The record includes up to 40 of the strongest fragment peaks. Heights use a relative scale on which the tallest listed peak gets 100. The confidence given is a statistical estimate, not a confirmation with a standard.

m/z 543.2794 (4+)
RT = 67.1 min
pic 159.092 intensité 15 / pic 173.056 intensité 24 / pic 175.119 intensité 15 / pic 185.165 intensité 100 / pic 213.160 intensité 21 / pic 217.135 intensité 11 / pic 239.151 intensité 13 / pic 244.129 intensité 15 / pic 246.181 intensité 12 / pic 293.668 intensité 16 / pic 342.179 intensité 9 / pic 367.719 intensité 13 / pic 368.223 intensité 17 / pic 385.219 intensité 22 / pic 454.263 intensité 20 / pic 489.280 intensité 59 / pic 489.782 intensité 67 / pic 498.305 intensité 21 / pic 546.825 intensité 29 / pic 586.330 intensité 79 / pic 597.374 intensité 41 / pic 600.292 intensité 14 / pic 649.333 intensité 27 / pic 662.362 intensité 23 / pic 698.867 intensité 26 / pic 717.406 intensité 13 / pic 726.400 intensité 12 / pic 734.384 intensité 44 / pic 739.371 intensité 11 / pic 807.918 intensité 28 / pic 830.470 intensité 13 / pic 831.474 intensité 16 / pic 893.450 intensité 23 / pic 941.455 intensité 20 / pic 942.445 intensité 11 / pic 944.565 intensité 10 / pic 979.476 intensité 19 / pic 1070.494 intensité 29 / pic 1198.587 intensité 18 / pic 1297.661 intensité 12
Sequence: VIGDGNFAVVKECVDRYTGK
ID confidence: 99%
PTMs: none
Chemical formula: C95H152N26O30S
Precursor mass error: -0.2 ppm
Explained intensity: 39%
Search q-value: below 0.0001
Protein match: Serine/threonine-protein kinase DCLK2 (Dclk2, Q6PGN3)
Organism: Mus musculus
Residues whose order the peaks leave open: V1-I2, G3-D4, G5-N6, C13-V14, D15-K20
Explained peaks: {"a2": 185.165, "y13++": 734.384, "y9": 1070.494, "y14++": 807.918, "y11++": 649.333, "y12++": 698.867, "y16++": 893.450, "b2": 213.160, "y8": 941.455, "y18++": 979.476, "y10": 1198.587, "y11": 1297.661, "y17-NH3++": 942.445, "y6": 739.371}
Looks chimeric with: RLDLVHTAALMLDKNNLVK [z=4] - y2 246.181, b3 385.219, b4 498.305, b5 597.374, y7 830.470

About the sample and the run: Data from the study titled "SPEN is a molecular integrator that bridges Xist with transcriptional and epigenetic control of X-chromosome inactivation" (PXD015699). This one is from Mus musculus. The study asks how the Xist-binding protein SPEN mediates gene silencing during X-chromosome loss of activity in mouse embryos and embryonic stem cells. Proteomics after GFP-trap pull-down from nuclear extracts was used to identify protein partners of SPEN's SPOC domain. Recorded for this sample: material: nuclear extract; extract: GFP-trap immunoprecipitate. The proteins underwent trypsin digestion. Acquired on Q Exactive HF-X with HCD.